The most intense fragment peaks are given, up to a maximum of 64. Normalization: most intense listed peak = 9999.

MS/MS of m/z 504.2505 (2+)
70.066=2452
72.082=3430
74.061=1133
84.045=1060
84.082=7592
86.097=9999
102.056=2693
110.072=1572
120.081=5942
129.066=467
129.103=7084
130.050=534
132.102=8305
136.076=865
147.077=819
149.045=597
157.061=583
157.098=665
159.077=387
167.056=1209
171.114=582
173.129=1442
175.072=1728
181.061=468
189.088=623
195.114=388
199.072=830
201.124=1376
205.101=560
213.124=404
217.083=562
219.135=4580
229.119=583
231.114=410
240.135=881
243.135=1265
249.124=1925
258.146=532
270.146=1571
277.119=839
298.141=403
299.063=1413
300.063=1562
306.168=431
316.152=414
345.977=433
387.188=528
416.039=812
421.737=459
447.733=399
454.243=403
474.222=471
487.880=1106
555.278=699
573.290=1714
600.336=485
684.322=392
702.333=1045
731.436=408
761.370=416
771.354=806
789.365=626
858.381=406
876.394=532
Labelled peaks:
  132.102 y1+ +L
  219.135 y2+ +S
  306.168 y3+ +S
  258.146 b2+ +KE
  387.188 b3+ +E
  474.222 b4+ +S
  573.290 b5+ +V
  702.333 b6+ +E
  789.365 b7+ +S
  876.394 b8+ +S
  201.124 y2-H2O+
  240.135 b2-H2O+
  555.278 b5-H2O+
  684.322 b6-H2O+
  771.354 b7-H2O+
  858.381 b8-H2O+
  761.370 a7+
  298.141 int ESV-H2O
  316.152 int ESV
  72.082 V immonium
  84.045 E-H2O immonium
  84.082 K-NH3 immonium
  86.097 L/I immonium
  102.056 E immonium
Ranking:
- KEESVESSL | firm, 99%
Molecular formula: C41H70N10O19 | Calculated monoisotopic mass: 1006.4819 Da | Error: +4.5 ppm | Cleavages seen: 7 of 8 | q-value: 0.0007 | Source protein: E3 ubiquitin-protein ligase Mdm2 (MDM2, Q00987) | Position in protein: 422-430

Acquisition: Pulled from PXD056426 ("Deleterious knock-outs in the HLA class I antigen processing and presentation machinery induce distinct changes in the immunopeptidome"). The sample was prepared from Homo sapiens. Undigested sample; no protease applied. Measured on Q Exactive HF (HCD).